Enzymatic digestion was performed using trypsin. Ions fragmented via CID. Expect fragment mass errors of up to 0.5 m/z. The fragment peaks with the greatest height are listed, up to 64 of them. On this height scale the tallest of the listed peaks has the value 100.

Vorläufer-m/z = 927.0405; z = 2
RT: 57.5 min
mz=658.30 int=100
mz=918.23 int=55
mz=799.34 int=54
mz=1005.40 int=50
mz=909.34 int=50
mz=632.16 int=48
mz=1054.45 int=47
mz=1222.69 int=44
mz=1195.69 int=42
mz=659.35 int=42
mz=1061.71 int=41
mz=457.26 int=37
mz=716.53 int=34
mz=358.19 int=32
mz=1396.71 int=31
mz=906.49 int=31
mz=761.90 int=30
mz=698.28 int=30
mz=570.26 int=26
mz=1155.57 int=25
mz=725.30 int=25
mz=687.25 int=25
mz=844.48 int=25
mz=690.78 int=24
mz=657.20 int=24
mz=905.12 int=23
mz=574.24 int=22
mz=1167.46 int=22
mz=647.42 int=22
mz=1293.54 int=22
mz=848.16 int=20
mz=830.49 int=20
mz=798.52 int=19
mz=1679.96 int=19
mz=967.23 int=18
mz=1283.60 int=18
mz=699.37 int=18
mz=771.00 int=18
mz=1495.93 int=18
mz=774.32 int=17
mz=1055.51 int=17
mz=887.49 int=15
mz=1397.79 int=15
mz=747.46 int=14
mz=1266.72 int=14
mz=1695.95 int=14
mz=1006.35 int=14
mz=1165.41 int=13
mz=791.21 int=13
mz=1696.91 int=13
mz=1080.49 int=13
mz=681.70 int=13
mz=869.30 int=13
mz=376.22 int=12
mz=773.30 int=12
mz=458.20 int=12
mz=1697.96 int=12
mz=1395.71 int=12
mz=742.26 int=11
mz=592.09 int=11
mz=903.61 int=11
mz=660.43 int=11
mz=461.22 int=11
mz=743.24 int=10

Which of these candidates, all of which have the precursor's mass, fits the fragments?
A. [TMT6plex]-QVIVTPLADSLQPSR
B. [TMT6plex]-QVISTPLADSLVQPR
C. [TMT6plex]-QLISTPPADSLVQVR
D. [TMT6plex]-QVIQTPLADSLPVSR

The answer is D.

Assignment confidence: 0.99
Fragment ions:
658.30,y6+
773.30,y7+
844.48,y8+
1054.45,y10+
1155.57,y11+
1283.60,y12+
1396.71,y13+
1495.93,y14+
358.19,b1+
457.26,b2+
570.26,b3+
698.28,b4+
799.34,b5+
1080.49,b8+
1195.69,b9+
1395.71,b11+
918.23,precursor-H2O++
659.35,y6+ iso1
1055.51,y10+ iso1
1397.79,y13+ iso1